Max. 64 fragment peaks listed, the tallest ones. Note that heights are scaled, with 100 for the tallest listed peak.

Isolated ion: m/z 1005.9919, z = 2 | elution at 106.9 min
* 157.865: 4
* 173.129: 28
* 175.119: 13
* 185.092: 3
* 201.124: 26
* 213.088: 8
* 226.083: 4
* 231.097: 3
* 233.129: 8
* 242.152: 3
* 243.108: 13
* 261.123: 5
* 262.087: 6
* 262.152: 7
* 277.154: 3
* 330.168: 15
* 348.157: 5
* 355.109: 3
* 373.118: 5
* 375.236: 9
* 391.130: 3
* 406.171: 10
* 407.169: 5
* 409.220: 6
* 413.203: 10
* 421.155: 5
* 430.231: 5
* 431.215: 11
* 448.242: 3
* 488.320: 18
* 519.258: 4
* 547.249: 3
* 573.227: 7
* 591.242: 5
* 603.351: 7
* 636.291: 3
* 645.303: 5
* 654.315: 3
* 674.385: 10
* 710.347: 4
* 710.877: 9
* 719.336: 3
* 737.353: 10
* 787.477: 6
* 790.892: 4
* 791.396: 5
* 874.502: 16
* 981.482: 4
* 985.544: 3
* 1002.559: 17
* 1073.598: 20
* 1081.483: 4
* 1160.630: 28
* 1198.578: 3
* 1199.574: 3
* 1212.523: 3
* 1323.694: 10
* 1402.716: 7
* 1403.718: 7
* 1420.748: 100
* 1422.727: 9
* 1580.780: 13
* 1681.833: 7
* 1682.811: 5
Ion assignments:
ion	m/z
y13	1420.748
y11	1160.630
a2	173.129
b2	201.124
y10	1073.598
y4	488.320
y9	1002.559
y8	874.502
b3	330.168
y14	1580.780
y1	175.119
b4	431.215
b4-H2O	413.203
y6	674.385
y12	1323.694
y3	375.236
y13++	710.877
internal PY-CO	233.129
internal ET-H2O	213.088
y2	262.152
y13-NH3	1403.718
y15	1681.833
y5	603.351
y7	787.477
internal TC(+57.02)	262.087
internal ETC(+57.02)-H2O	373.118
internal PY	261.123
b5	591.242
internal C(+57.02)PY	421.155
y14++ M+1	791.396
internal PYS	348.157
y14++	790.892
internal ET	231.097
internal PYSAQ	547.249
internal ETC(+57.02)	391.130
Leading candidate: SLETC(+57.02)PYSAQSLADILSR (0.99)
Error: -1.8 ppm | Share of listed intensity explained: 76% | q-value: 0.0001 | Neutral mass: 2009.969 Da

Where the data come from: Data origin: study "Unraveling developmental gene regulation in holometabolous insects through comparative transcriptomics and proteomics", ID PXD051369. The sample was taken from Bombyx mori. Sample conditions: material: whole animal; time: egg, freshly laid (white); stage: egg. Proteolysis was carried out with trypsin. Setup: Orbitrap Exploris 480, HCD.